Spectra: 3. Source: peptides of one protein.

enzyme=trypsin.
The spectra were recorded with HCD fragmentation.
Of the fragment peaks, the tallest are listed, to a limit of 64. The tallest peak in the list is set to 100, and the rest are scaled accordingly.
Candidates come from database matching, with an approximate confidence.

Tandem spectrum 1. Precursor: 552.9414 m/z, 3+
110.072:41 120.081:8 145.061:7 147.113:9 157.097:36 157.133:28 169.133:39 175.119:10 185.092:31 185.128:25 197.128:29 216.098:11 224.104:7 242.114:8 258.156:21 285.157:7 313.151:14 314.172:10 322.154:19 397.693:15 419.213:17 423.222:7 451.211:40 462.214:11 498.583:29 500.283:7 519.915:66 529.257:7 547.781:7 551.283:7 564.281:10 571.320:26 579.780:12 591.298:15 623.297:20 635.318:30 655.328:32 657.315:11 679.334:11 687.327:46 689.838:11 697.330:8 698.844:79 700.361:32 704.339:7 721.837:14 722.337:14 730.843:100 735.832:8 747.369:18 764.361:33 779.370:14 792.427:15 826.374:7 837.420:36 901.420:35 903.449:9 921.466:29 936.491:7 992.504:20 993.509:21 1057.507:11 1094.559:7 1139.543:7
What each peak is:
imm H: 110.072
internal-SG: 145.061
internal-GV: 157.097
internal-AL-CO: 157.133
a2: 169.133
y1: 175.119
internal-PS: 185.092
internal-AL: 185.128
b2: 197.128
internal-SGA: 216.098
internal-PSG-H2O: 224.104
internal-PSG: 242.114
y2-CH4SO: 258.156
internal-PSGA: 313.151
internal-EAL: 314.172
y2: 322.154
y7-CH4SO^2: 419.213
y7^2: 451.211
y4-CH4SO: 500.283
y15^3: 519.915
y9^2: 529.257
y10-CH4SO^2: 547.781
y4: 564.281
y5-CH4SO: 571.320
y10^2: 579.780
y11-CH4SO^2: 591.298
y11^2: 623.297
y5: 635.318
y13-CH4SO^2: 655.328
b8: 657.315
y13^2: 687.327
y14-CH4SO^2: 698.844
y6-CH4SO: 700.361
y14-H2O^2: 721.837
y14-NH3^2: 722.337
y14^2: 730.843
y15-CH4SO^2: 747.369
y6: 764.361
y15^2: 779.370
y7-CH4SO: 837.420
y7: 901.420
y8-CH4SO: 936.491
y9-CH4SO: 993.509
y9: 1057.507
y10-CH4SO: 1094.559
What it could be:
- VPSGASTGVHEALEM[+15.9949]R (confidence 0.99)

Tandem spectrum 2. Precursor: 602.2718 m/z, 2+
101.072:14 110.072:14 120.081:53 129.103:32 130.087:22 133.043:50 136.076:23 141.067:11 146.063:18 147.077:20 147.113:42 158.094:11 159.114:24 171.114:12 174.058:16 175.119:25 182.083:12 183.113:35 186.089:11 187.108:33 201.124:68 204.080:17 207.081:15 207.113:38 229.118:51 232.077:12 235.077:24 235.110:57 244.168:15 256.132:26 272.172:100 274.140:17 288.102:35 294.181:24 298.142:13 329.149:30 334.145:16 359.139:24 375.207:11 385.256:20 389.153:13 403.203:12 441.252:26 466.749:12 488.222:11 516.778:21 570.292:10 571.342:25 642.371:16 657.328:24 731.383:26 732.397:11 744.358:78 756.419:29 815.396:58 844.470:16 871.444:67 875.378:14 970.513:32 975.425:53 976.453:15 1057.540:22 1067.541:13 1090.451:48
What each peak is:
imm F: 120.081
y1-H2O: 129.103
y1-NH3: 130.087
imm C(cam): 133.043
y1: 147.113
a2: 201.124
b2: 229.118
y2: 294.181
b3: 389.153
y3: 441.252
y8^2: 488.222
y4: 570.292
y5: 657.328
y6: 744.358
y7: 815.396
y8: 975.425
y9: 1090.451
What it could be:
- LDC[+57.0215]ASSEFFK (confidence 0.99)

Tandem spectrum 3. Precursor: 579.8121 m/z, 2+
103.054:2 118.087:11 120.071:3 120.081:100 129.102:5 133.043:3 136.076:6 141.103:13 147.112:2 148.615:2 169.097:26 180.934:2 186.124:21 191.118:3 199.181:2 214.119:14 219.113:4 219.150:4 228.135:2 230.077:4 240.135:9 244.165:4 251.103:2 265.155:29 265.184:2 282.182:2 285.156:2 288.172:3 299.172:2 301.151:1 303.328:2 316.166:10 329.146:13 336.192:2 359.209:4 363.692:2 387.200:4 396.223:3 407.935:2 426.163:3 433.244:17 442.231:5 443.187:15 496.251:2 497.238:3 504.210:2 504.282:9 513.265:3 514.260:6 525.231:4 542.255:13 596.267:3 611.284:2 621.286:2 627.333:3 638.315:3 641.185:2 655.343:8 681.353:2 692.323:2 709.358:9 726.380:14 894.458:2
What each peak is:
y1: 118.087
imm F: 120.081
internal-AP-CO: 141.103
internal-AP: 169.097
a2: 186.124
internal-AF-CO: 191.118
b2: 214.119
internal-AF: 219.113
internal-ND: 230.077
internal-APA: 240.135
y2: 265.155
internal-IAP: 282.182
internal-PAF: 316.166
internal-VND: 329.146
y3: 336.192
internal-APAF: 387.200
b4-NH3: 426.163
y4: 433.244
internal-NDVI: 442.231
b4: 443.187
y5: 504.282
a5: 514.260
b5-NH3: 525.231
b5: 542.255
b6-NH3: 638.315
b6: 655.343
b7-NH3: 709.358
b7: 726.380
b9: 894.458
What it could be:
- NVNDVIAPAFV (confidence 0.99)

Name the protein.
Enolase 1 (ENO1, P00924, Saccharomyces cerevisiae).

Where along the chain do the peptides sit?
VPSGASTGVHEALEMR (35-50), NVNDVIAPAFV (68-78), LDCASSEFFK (246-255).

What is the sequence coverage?
8% of the sequence (37 out of 437 residues).